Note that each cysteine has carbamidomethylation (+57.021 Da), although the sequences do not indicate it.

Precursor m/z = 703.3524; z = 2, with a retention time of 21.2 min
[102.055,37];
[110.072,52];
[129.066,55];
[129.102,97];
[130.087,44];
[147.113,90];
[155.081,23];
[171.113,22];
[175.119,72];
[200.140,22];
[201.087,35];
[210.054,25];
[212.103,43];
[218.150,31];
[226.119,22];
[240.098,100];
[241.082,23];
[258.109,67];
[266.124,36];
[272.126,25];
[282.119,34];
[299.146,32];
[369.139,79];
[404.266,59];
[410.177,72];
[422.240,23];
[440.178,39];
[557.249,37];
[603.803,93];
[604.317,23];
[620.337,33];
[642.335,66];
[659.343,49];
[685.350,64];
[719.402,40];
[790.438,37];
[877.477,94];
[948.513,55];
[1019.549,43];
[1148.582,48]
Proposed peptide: EQEAASAVTDTRK
Posterior probability: 0.99
Monoisotopic mass: 1404.6845 Da; Share of listed intensity explained: 55%; Bond coverage: 9 of 12; Protein match: CDK-activating kinase assembly factor MAT1 (mnat-1, O17245); Organism: Caenorhabditis elegans
Peak identities: a1 at 102.06, y1-H2O at 129.10, y1-NH3 at 130.09, y1 at 147.11, internal AV at 171.11, internal EA at 201.09, b2-H2O at 240.10, b2-NH3 at 241.08, b2 at 258.11, internal EAA at 272.13, b3-H2O at 369.14, y3 at 404.27, b4-H2O at 440.18, y5 at 620.34, y6 at 719.40, y7 at 790.44, y8 at 877.48, y9 at 948.51, y10 at 1019.55, y11 at 1148.58

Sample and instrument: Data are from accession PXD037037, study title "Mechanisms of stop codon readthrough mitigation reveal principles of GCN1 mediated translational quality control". Species listed for the study: Caenorhabditis elegans and Homo sapiens. Proteolysis: trypsin. Precursors were fragmented using HCD; instrument: Q Exactive HF.